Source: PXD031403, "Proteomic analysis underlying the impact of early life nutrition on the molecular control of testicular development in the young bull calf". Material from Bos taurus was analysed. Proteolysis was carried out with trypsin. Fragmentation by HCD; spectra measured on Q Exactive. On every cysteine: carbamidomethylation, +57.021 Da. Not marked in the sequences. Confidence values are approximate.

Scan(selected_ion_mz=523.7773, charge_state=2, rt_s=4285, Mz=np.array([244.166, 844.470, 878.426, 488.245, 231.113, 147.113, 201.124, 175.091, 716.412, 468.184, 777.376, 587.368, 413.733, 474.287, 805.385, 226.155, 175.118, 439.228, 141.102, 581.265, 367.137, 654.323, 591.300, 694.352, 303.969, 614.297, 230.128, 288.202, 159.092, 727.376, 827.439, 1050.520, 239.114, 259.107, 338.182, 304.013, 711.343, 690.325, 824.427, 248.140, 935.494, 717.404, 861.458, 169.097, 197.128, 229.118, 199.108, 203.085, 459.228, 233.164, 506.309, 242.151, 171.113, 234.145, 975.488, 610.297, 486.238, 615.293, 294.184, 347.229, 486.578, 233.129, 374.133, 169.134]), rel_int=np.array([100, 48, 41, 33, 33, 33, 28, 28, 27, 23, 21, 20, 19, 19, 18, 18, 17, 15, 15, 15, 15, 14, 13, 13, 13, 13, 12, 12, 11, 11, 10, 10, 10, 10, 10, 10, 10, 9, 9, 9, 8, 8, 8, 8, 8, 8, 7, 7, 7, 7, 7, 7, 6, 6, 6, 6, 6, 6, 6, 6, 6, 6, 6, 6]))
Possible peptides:
1. AMQELWLR (99%)
Formula: C47H75N13O12S | Theoretical neutral mass: 1045.5379 Da | Cleavages seen: 6 of 7 | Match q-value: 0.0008 | Residues the ladder does not order: A1-M2
Explained peaks:
- y1, 175.118
- y2, 288.202
- y3, 474.287
- y4, 587.368
- y4++, 294.184
- y5, 716.412
- y6, 844.470
- b2, 203.085
- y6-NH3, 827.439
- y6-H2O++, 413.733
- a2, 175.091
- imm(W), 159.092